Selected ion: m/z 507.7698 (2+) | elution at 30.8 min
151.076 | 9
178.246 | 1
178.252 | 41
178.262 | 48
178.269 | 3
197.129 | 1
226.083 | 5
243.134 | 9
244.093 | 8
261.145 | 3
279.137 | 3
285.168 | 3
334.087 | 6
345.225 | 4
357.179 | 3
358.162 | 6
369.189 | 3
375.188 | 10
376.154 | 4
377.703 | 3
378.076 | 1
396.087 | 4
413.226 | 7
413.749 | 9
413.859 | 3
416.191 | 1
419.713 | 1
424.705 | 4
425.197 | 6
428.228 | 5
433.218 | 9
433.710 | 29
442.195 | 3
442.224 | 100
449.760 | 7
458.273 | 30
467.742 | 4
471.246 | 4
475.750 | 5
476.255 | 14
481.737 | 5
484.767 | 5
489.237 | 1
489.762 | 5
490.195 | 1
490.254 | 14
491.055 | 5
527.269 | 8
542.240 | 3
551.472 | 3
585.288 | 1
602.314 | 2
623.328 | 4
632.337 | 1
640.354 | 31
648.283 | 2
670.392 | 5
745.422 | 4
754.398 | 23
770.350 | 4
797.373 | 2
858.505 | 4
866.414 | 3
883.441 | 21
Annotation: 261.15 y2 +EI, 375.19 y3 +N, 602.31 y5 +NI, 285.17 b2 +RQ, 413.23 b4 +GA, 527.27 b5 +N, 640.35 b6 +I, 754.40 b7 +N, 377.70 b7 2+, 883.44 b8 +E, 442.22 b8 2+, 243.13 y2-H2O, 357.18 y3-H2O, 358.16 y3-NH3, 471.25 y4-NH3, 585.29 y5-NH3, 623.33 b6-NH3, 369.19 b7-NH3 2+, 866.41 b8-NH3, 433.22 b8-H2O 2+, 433.71 b8-NH3 2+, 226.08 internal NE-H2O, 244.09 internal NE
Match: RQGANINEI
Confidence: 0.99
Chemical formula: C41H71N15O15
Calculated mass: 1013.5254 Da
Cleavages seen: 6 of 8
Protein: Poly(rC)-binding protein 1 (PCBP1, Q15365)
Protein positions: 297-305
Neutral mass: 1013.525 Da
Order taken from the database: R1-Q2, G3-A4

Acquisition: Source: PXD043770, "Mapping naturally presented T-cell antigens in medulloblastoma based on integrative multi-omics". Source species: Homo sapiens. Conditions of this sample: material: brain tumor tissue; clinical group: medulloblastoma; extract: HLA class I immunoprecipitation (W6/32). The analysis was done without digesting the sample with a protease. The spectra come from Orbitrap Fusion Lumos, and fragmentation was by CID.